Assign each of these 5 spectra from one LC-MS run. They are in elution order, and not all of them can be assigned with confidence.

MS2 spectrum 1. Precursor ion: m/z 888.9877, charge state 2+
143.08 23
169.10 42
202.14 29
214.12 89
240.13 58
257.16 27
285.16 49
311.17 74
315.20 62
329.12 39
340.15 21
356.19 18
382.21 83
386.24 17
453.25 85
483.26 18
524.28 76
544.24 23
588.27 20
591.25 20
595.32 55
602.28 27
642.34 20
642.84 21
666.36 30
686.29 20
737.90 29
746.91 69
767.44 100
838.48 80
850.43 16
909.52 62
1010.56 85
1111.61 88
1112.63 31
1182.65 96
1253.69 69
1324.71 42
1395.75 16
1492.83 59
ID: (carb)-AAAPVAAATTAAPAAAAAPAK, confident, 99%
Calculated monoisotopic mass: 1775.9530 Da
Annotated peaks: 143.08: int. AA, 169.10: int. AP, 214.12: int. AAA, 240.13: int. AAP, 285.16: int. AAAA, 311.17: int. AAPA, 315.20: y3, 382.21: int. PAAAA, 386.24: y4, 453.25: b5, 524.28: b6, 595.32: b7, 666.36: b8, 767.44: y9, 838.48: y10, 850.43: b10-H2O, 909.52: y11, 1010.56: y12, 1111.61: y13, 1182.65: y14, 1253.69: y15, 1324.71: y16

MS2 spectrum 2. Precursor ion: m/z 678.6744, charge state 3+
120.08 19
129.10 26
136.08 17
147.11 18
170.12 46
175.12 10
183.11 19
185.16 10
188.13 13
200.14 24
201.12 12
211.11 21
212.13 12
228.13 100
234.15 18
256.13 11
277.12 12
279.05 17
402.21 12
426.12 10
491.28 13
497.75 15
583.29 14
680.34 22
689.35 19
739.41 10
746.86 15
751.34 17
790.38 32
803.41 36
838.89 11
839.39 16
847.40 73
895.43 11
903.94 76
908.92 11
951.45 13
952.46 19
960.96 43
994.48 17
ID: ININSDSGENKEEIGSLSK, confident, 99%
Calculated monoisotopic mass: 2032.9913 Da
Annotated peaks: 129.10: y1-H2O, 147.11: y1, 183.11: int. SL-H2O, 200.14: a2, 201.12: int. SL, 211.11: b2-NH3, 228.13: b2, 234.15: y2, 491.28: y5, 680.34: y13-H2O²⁺, 689.35: y13²⁺, 746.86: y14²⁺, 790.38: y15²⁺, 838.89: y16-NH3²⁺, 839.39: y16-NH3²⁺ 13C, 847.40: y16²⁺, 895.43: y17-NH3²⁺, 903.94: y17²⁺, 952.46: y18-NH3²⁺, 960.96: y18²⁺

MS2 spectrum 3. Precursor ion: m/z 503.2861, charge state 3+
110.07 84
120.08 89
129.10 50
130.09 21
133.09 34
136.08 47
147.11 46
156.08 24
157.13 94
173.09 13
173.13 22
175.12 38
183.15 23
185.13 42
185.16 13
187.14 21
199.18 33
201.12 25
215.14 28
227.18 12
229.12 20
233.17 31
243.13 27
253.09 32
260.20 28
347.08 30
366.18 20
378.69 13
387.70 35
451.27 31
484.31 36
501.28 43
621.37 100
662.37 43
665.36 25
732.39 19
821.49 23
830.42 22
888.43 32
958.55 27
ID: ALDHLHSLGIIYR, confident, 99%
Calculated monoisotopic mass: 1506.8307 Da
Annotated peaks: 110.07: Imm-H, 136.08: Imm-Y, 157.13: a2, 173.13: int. SL-CO, 175.12: y1, 185.13: b2, 199.18: int. II-CO, 201.12: int. SL, 227.18: int. II, 229.12: int. LD, 253.09: int. DH, 366.18: int. LDH, 378.69: b7-H2O²⁺, 387.70: b7²⁺, 451.27: y3, 621.37: y5, 662.37: y11²⁺, 821.49: y7, 958.55: y8

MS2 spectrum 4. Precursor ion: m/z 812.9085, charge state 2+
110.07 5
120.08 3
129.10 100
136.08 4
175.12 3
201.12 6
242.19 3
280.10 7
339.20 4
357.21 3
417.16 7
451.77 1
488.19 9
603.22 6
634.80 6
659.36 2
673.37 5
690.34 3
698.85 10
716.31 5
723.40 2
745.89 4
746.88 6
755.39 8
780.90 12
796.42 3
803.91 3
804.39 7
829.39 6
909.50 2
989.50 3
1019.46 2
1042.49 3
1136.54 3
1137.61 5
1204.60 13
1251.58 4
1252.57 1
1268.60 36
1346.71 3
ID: DLKPENVLLDAHM(ox)N, confident, 99%
Calculated monoisotopic mass: 1623.7927 Da
Annotated peaks: 110.07: Imm-H, 201.12: a2, 242.19: int. LK, 280.10: y2, 339.20: b3-H2O, 357.21: b3, 417.16: y3, 488.19: y4, 603.22: y5, 634.80: y11²⁺, 673.37: b12²⁺, 690.34: y12-NH3²⁺, 698.85: y12²⁺, 716.31: y6, 723.40: y13-CH4SO²⁺, 746.88: b13²⁺, 755.39: y13²⁺, 780.90: precursor-CH4SO²⁺, 796.42: b7, 803.91: precursor-H2O²⁺, 804.39: precursor-NH3²⁺, 829.39: y7, 909.50: b8, 1042.49: y9, 1137.61: b10, 1204.60: y11-CH4SO, 1251.58: y11-NH3, 1268.60: y11

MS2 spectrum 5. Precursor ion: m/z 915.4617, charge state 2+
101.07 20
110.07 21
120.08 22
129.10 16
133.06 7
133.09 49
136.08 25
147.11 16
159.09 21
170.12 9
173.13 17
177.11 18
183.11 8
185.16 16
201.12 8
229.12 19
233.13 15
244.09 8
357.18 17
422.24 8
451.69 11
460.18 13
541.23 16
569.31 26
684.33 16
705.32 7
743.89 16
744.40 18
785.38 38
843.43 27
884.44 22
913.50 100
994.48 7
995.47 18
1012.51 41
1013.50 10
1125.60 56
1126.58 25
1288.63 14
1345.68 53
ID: IDQQGYIQVTDFGFAK, likely, 70% or IDQQGYLQVTDFGFAK, unlikely, 25%
I/L variants: identical fragment masses.
Annotated peaks (top candidate): 101.07: Imm-Q, 120.08: Imm-F, 129.10: y1-H2O, 136.08: Imm-Y, 147.11: y1, 201.12: a2, 229.12: b2, 244.09: int. DQ, 357.18: b3, 422.24: y4, 569.31: y5, 684.33: y6, 705.32: b6, 785.38: y7, 884.44: y8, 1012.51: y9, 1125.60: y10, 1345.68: y12

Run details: Organism(s): Homo sapiens. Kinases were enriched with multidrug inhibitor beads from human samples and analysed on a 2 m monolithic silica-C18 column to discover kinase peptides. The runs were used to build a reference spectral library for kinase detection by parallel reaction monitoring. Sample details: extract: multidrug inhibitor bead kinase enrichment; method: 2 m monolithic silica-C18 column, Q Exactive. The spectra were recorded with HCD fragmentation.